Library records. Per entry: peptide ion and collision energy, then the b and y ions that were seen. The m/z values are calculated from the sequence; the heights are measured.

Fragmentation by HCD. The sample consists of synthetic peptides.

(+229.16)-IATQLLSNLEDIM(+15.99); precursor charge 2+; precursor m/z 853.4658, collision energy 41
ion 166.053: 68 y1
ion 279.137: 19 y2
ion 343.254: 24 b1
ion 394.164: 2 y3
ion 414.291: 21 b2
ion 515.339: 23 b3
ion 643.398: 100 b4
ion 756.482: 90 b5
ion 869.566: 26 b6
ion 956.598: 10 b7
ion 1070.641: 8 b8
ion 1183.725: 2 b9
ion 1427.794: 2 b11

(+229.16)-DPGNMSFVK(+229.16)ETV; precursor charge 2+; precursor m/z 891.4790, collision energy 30
ion 345.197: 100 b1
ion 442.250: 2 b2
ion 499.271: 2 b3
ion 585.326: 1 y8²⁺
ion 613.314: 6 b4
ion 705.434: 14 y4
ion 717.894: 24 b9²⁺
ion 719.384: 15 y11²⁺
ion 744.355: 6 b5
ion 782.416: 35 b10²⁺
ion 804.503: 7 y5
ion 831.387: 5 b6
ion 832.940: 23 b11²⁺
ion 951.571: 6 y6
ion 978.455: 6 b7
ion 1038.603: 8 y7
ion 1077.524: 6 b8
ion 1169.644: 4 y8
ion 1283.687: 3 y9
ion 1340.708: 2 y10
ion 1437.761: 44 y11

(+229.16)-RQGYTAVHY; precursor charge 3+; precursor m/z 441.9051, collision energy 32
ion 182.081: 10 y1
ion 193.639: 1 b1²⁺
ion 319.140: 15 y2
ion 367.711: 1 b4²⁺
ion 386.271: 2 b1
ion 418.235: 19 b5²⁺
ion 453.753: 100 b6²⁺
ion 503.288: 94 b7²⁺
ion 571.817: 6 b8²⁺
ion 590.293: 3 y5
ion 734.415: 1 b4
ion 835.462: 4 b5
ion 906.500: 34 b6
ion 1005.568: 9 b7

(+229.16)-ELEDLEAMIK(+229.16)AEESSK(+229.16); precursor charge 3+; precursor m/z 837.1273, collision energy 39
ion 359.213: 62 b1
ion 376.276: 23 y1
ion 463.308: 15 y2
ion 472.297: 23 b2
ion 550.340: 29 y3
ion 601.339: 26 b3
ion 618.864: 11 y7²⁺
ion 675.406: 8 y8²⁺
ion 679.382: 23 y4
ion 716.366: 100 b4
ion 740.926: 8 y9²⁺
ion 776.444: 11 y10²⁺
ion 808.425: 19 y5
ion 815.960: 15 b10²⁺
ion 829.450: 27 b5
ion 840.966: 5 y11²⁺
ion 851.479: 5 b11²⁺
ion 879.462: 39 y6
ion 897.508: 13 y12²⁺
ion 916.000: 8 b12²⁺
ion 955.021: 4 y13²⁺
ion 958.493: 46 b6
ion 980.521: 5 b13²⁺
ion 1019.543: 5 y14²⁺
ion 1024.037: 3 b14²⁺
ion 1029.530: 44 b7
ion 1067.553: 1 b15²⁺
ion 1076.085: 6 y15²⁺
ion 1160.571: 26 b8
ion 1236.720: 11 y7
ion 1273.655: 11 b9
ion 1349.804: 4 y8
ion 1480.844: 3 y9
ion 1551.882: 2 y10
ion 1630.913: 1 b10
ion 1680.924: 2 y11

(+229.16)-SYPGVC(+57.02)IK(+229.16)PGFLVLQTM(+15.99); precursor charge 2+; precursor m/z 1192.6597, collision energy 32
ion 166.053: 7 y1
ion 267.101: 22 y2
ion 317.202: 21 b1
ion 395.159: 6 y3
ion 480.266: 54 b2
ion 508.244: 7 y4
ion 634.340: 6 b4
ion 682.394: 44 b8²⁺
ion 730.920: 3 b9²⁺
ion 733.408: 17 b5
ion 759.431: 6 b10²⁺
ion 832.965: 31 b11²⁺
ion 889.507: 72 b12²⁺
ion 893.439: 12 b6
ion 939.042: 100 b13²⁺
ion 953.031: 4 y15²⁺
ion 995.584: 74 b14²⁺
ion 1006.523: 13 b7
ion 1021.539: 16 y9
ion 1059.613: 59 b15²⁺
ion 1110.137: 27 b16²⁺
ion 1363.781: 29 b8
ion 1378.797: 3 y10

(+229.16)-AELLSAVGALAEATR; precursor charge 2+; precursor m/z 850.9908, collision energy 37
ion 175.119: 52 y1
ion 276.167: 7 y2
ion 301.207: 44 b1
ion 347.204: 41 y3
ion 430.250: 100 b2
ion 476.246: 7 y4
ion 543.334: 86 b3
ion 547.283: 9 y5
ion 656.418: 61 b4
ion 660.367: 12 y6
ion 731.405: 7 y7
ion 743.450: 36 b5
ion 788.426: 43 y8
ion 814.487: 42 b6
ion 887.495: 23 y9
ion 913.556: 33 b7
ion 958.532: 25 y10
ion 970.577: 21 b8
ion 1041.614: 28 b9
ion 1045.564: 66 y11
ion 1154.698: 8 b10
ion 1158.648: 37 y12
ion 1225.735: 5 b11
ion 1271.732: 19 y13
ion 1354.778: 4 b12
ion 1400.774: 15 y14

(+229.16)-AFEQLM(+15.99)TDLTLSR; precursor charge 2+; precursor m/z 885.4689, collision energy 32
ion 175.119: 27 y1
ion 262.151: 8 y2
ion 301.207: 46 b1
ion 375.235: 7 y3
ion 448.276: 26 b2
ion 476.283: 8 y4
ion 577.318: 42 b3
ion 589.367: 100 y5
ion 704.394: 20 y6
ion 705.377: 42 b4
ion 805.441: 16 y7
ion 818.461: 64 b5
ion 952.477: 5 y8
ion 965.496: 7 b6
ion 1065.561: 5 y9
ion 1066.544: 4 b7
ion 1181.571: 22 b8
ion 1193.620: 6 y10
ion 1294.655: 3 b9
ion 1322.662: 5 y11
ion 1395.703: 4 b10
ion 1469.730: 7 y12
ion 1595.819: 4 b12

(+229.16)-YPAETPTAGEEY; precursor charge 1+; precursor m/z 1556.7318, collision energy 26
ion 393.234: 36 b1
ion 490.286: 3 b2
ion 561.323: 11 b3
ion 568.225: 1 y5
ion 690.366: 47 b4
ion 766.325: 42 y7
ion 791.414: 90 b5
ion 867.373: 12 y8
ion 888.466: 1 b6
ion 989.514: 15 b7
ion 996.416: 2 y9
ion 1060.551: 37 b8
ion 1117.573: 11 b9
ion 1164.505: 100 y11
ion 1246.615: 29 b10
ion 1375.658: 34 b11

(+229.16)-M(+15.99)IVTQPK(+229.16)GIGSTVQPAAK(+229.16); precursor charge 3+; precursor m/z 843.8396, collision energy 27
ion 376.276: 1 y1
ion 615.403: 4 y4
ion 721.944: 1 b9²⁺
ion 743.461: 1 y5
ion 844.495: 100 b12²⁺
ion 856.527: 3 y13²⁺
ion 894.029: 1 b13²⁺
ion 958.058: 2 b14²⁺

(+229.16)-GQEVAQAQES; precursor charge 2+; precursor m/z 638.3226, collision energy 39
ion 106.050: 13 y1
ion 235.092: 5 y2
ion 287.192: 4 b1
ion 363.151: 3 y3
ion 415.250: 13 b2
ion 544.293: 96 b3
ion 643.361: 100 b4
ion 714.398: 71 b5
ion 842.457: 54 b6
ion 913.494: 20 b7
ion 1041.553: 5 b8

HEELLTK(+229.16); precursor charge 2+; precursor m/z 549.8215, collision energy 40
ion 267.109: 46 b2
ion 376.276: 100 y1
ion 396.151: 12 b3
ion 477.323: 42 y2
ion 509.235: 8 b4
ion 590.407: 23 y3
ion 703.492: 21 y4
ion 832.534: 22 y5
ion 961.577: 12 y6

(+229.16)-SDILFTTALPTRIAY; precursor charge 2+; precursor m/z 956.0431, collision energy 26
ion 317.202: 14 b1
ion 432.229: 100 b2
ion 522.303: 8 y4
ion 545.313: 37 b3
ion 658.397: 43 b4
ion 720.404: 64 y6
ion 773.446: 36 b12²⁺
ion 805.466: 23 b5
ion 829.988: 26 b13²⁺
ion 833.488: 19 y7
ion 865.506: 66 b14²⁺
ion 904.525: 13 y8
ion 906.513: 17 b6
ion 1005.573: 13 y9
ion 1007.561: 8 b7
ion 1078.598: 15 b8
ion 1106.620: 18 y10
ion 1191.682: 32 b9
ion 1253.689: 15 y11
ion 1366.773: 10 y12
ion 1479.857: 12 y13

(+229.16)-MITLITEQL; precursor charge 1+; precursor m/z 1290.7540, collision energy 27
ion 260.160: 1 y2
ion 361.211: 9 b1
ion 474.295: 19 b2
ion 490.251: 1 y4
ion 575.342: 24 b3
ion 688.427: 61 b4
ion 801.511: 100 b5
ion 817.467: 1 y7
ion 902.558: 36 b6
ion 1031.601: 44 b7
ion 1159.659: 42 b8

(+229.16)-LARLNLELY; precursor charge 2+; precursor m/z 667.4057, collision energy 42
ion 182.081: 45 y1
ion 295.165: 11 y2
ion 343.254: 39 b1
ion 399.263: 32 b5²⁺
ion 414.291: 16 b2
ion 520.327: 100 b7²⁺
ion 570.393: 8 b3
ion 576.869: 14 b8²⁺
ion 797.519: 16 b5
ion 910.604: 15 b6
ion 991.557: 20 y8
ion 1039.646: 35 b7